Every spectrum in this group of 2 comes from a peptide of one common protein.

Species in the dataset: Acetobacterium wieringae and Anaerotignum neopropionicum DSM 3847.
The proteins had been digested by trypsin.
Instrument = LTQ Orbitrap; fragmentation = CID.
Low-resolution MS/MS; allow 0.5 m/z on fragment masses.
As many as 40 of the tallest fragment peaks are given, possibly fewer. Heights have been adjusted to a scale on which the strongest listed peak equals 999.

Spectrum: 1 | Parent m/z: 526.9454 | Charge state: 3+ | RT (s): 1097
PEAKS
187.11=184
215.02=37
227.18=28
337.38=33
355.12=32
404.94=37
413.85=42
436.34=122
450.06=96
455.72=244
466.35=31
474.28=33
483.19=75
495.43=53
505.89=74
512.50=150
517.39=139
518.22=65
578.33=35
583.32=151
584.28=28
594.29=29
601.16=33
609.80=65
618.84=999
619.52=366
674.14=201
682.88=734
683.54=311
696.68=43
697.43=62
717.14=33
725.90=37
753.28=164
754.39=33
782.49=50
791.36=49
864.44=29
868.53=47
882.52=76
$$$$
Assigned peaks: 436.34 y3 +C(+57.02)EK, 583.32 y4 +F, 753.28 y6 +GL, 882.52 y7 +E, 505.89 y8(2+) +K, 618.84 y10(2+) +PE, 682.88 y11(2+) +K, 455.72 y11(3+), 697.43 b6, 413.85 b7(2+) +E, 717.14 b12(2+), 674.14 y11-H2O(2+), 187.11 a2, 584.28 y4 13C, 754.39 y6 13C
Assignment: TLKPEKEGLFC(+57.02)EK - 0.99

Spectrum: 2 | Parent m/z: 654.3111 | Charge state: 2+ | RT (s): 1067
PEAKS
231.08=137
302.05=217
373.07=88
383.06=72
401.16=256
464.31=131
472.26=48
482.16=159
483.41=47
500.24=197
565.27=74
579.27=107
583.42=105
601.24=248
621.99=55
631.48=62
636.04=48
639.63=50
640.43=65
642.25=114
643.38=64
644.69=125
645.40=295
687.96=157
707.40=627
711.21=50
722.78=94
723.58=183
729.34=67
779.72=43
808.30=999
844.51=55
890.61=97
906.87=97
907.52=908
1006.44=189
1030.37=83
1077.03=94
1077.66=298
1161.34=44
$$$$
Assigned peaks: 464.31 y4, 579.27 y5 +D, 707.40 y7 +GA, 808.30 y8 +T, 907.52 y9 +V, 1006.44 y10 +V, 1077.66 y11 +A, 231.08 b2 +TE, 302.05 b3 +A, 401.16 b4 +V, 500.24 b5 +V, 601.24 b6 +T, 729.34 b8 +GA, 844.51 b9 +D, 1030.37 b11 +GE, 1161.34 b12 +M, 383.06 b4-H2O, 482.16 b5-H2O, 583.42 b6-H2O, 640.43 b7-H2O, 711.21 b8-H2O, 373.07 a4, 472.26 a5, 645.40 precursor-H2O(2+)
Assignment: TEAVVTGADGEMK - 0.99

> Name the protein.
DNA-directed RNA polymerase subunit beta' (rpoC, A0A5D0WIR9, Acetobacterium wieringae).

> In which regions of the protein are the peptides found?
TLKPEKEGLFCEK (39-51), TEAVVTGADGEMK (965-977).

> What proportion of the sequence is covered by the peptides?
They cover 26 of 1224 residues (2%).